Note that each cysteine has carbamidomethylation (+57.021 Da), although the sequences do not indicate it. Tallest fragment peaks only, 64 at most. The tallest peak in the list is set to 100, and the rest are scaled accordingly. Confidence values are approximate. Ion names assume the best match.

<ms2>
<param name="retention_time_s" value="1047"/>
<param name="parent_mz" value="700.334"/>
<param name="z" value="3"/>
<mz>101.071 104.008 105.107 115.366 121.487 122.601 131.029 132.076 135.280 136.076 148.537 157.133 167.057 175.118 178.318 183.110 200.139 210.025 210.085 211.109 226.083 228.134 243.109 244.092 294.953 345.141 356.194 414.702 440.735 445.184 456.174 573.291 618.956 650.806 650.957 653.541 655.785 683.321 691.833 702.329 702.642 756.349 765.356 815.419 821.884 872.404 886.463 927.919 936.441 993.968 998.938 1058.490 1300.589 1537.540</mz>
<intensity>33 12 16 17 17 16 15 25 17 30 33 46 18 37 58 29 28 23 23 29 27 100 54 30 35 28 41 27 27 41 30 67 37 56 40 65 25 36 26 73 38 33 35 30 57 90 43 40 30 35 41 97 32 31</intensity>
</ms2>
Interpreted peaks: 175.12 is y1, 573.29 is y4, 702.33 is y5, 815.42 is y6, 886.46 is y7, 1058.49 is y9, 1300.59 is y11, 650.81 is y11 2+, 821.88 is y14 2+, 872.40 is y15 2+, 936.44 is y16 2+, 228.13 is b2, 356.19 is b3, 691.83 is y12-NH3 2+, 756.35 is y13-NH3 2+, 927.92 is y16-NH3 2+, 211.11 is b2-NH3, 200.14 is a2, 226.08 is int NE-H2O, 243.11 is int NQ, 244.09 is int NE, 345.14 is int TNE, 101.07 is immonium Q
Proposed sequence: INQTNEVNQGDALEHNFR
Estimated confidence: 0.99
Also possible: none found
Modifications: none; Calculated mass: 2097.9828 Da; Backbone bonds with an ion: 10 of 17; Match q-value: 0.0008; Species: Xenopus laevis; Order taken from the database: I1-N2, N5-V7, N8-Q9, G10-D11, H15-F17

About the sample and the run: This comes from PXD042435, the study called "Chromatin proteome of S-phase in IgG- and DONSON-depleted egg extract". The sample material stems from Xenopus laevis. The digesting enzyme was trypsin. Spectra from Orbitrap Fusion Lumos.